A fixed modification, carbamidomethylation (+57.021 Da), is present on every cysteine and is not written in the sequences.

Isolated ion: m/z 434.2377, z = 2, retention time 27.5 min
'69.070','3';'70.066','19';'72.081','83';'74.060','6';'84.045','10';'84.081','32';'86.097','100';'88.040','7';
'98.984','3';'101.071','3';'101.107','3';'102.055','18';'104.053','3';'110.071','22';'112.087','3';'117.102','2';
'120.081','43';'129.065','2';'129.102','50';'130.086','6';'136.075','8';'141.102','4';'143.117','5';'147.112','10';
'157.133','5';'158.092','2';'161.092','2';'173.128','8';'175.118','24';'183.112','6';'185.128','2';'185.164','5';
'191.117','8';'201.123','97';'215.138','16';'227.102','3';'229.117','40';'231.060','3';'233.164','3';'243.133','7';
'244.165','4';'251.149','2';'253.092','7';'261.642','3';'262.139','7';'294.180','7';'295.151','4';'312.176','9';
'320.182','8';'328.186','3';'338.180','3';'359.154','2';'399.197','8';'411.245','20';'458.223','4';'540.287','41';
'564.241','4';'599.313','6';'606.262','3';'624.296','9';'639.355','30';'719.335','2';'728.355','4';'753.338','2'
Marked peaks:
* 175.12 = y1
* 312.18 = y2
* 411.25 = y3
* 540.29 = y4
* 639.36 = y5
* 320.18 = y5++
* 229.12 = b2
* 328.19 = b3
* 158.09 = y1-NH3
* 295.15 = y2-NH3
* 261.64 = y4-H2O++
* 88.04 = a1
* 201.12 = a2
* 72.08 = immonium V
* 84.05 = immonium E-H2O
* 86.10 = immonium L/I
* 102.06 = immonium E
* 110.07 = immonium H
* 112.09 = immonium R-NH3
Leading candidate: DLVEVHR, 0.99
Calculated monoisotopic mass: 866.4610 Da
Matched intensity: 60%
Source protein: Sulfotransferase (LOC115596269, A0A671YQA9)
Location: 239-245
Organism: Sparus aurata
Order not fixed by the main ion series: D1-L2
Probably mixed in: VKDDIESLHDK/3 at m/z 433.56, with y1 147.11, y2 262.14, y3 399.20, b4 458.22, y5 599.31, y6 728.36

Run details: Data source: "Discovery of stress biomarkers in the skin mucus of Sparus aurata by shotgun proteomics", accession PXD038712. The sample originates from Sparus aurata. Sample details: material: skin mucus; treatment: hypoxia. Proteolysis was carried out with trypsin. These spectra were measured on Q Exactive.